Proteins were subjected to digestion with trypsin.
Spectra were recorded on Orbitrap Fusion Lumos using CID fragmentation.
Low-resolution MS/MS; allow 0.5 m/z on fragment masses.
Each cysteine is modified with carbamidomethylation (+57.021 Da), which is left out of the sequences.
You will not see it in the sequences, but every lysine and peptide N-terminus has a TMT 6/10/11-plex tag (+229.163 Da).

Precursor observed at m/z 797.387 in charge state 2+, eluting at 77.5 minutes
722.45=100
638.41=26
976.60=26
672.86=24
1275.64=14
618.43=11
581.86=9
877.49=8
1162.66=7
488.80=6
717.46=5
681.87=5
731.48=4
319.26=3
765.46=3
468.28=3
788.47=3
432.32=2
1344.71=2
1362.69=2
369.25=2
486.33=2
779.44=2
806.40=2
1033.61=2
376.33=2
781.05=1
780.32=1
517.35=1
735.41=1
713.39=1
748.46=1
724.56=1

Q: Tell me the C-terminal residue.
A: Asparagine (N).

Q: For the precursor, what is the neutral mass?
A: By the relation M = (m/z − 1.00728) × 2, M is 1592.759 Da.

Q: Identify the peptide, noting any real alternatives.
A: EDTCAAVGEISVN
Conf.: 99%

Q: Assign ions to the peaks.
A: 319.26 [y3]; 432.32 [y4]; 618.43 [y6]; 735.41 [b4]; 806.40 [b5]; 877.49 [b6]; 976.60 [b7]; 1033.61 [b8]; 1162.66 [b9]; 1275.64 [b10]; 1344.71 [b11-H2O]; 1362.69 [b11]

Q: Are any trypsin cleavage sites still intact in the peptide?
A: It has none.

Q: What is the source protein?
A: Importin-4 (IPO4, Q8TEX9), residues 674 to 686.